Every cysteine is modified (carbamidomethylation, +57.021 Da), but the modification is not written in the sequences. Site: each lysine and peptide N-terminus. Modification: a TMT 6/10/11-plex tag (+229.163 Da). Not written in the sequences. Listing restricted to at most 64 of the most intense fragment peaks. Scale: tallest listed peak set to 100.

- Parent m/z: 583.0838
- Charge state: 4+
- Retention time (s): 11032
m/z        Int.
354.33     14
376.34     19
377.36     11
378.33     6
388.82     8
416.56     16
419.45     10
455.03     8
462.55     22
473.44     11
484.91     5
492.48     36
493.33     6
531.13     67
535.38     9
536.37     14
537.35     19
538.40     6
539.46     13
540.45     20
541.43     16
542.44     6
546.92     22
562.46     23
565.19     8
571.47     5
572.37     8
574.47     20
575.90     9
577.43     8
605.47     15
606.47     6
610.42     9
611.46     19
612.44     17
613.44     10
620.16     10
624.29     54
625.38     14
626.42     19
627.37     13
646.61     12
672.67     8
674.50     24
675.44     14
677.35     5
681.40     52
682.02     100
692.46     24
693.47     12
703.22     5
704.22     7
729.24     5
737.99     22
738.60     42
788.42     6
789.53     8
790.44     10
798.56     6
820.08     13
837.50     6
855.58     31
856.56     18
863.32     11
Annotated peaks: y1 376.34 | y2 473.44 | y4++ 388.82 | y5++ 462.55 | y6++ 531.13 | y8++ 624.29 | y9++ 681.40 | y10++ 737.99 | y12++ 863.32 | b3 605.47 | b4 692.46 | b5 855.58 | y3-H2O 611.46 | b4-H2O 674.50 | b5-H2O 837.50 | b2 or y10+++ 492.48 | b3 M+1 606.47 | b4-H2O M+1 675.44 | b4 M+1 693.47 | b5 M+1 856.56
Best match: VYISYLDSVHFFRPK
Confidence: almost certain
Lower-ranked matches: none
Calculated monoisotopic mass: 2328.3036 Da
Matched intensity: 44%
Bonds covered: 10 of 14
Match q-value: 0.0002
Protein match: Histone acetyltransferase p300 (EP300, Q09472)
Protein positions: 1393-1407
Protein's organism: Homo sapiens
Precursor neutral mass: 2328.306 Da
Order taken from the database: V1-I3, S8-V9, F12-R13

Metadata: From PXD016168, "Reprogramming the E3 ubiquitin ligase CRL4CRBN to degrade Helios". The biological source of the sample is Homo sapiens. Recorded for this sample: run type: fraction series; strain: Jurkat; material: cells; health: T-cell acute lymphoblastic leukemia cell line; time: 4 hours; tmt channels: vehicle (DMSO) x3, ALV1 1 µM, ALV2 1 µM; fraction: 18. Cleaved with trypsin. Fragmentation was carried out by CID, with Orbitrap Fusion Lumos as the instrument. Low-resolution MS/MS; allow 0.5 m/z on fragment masses.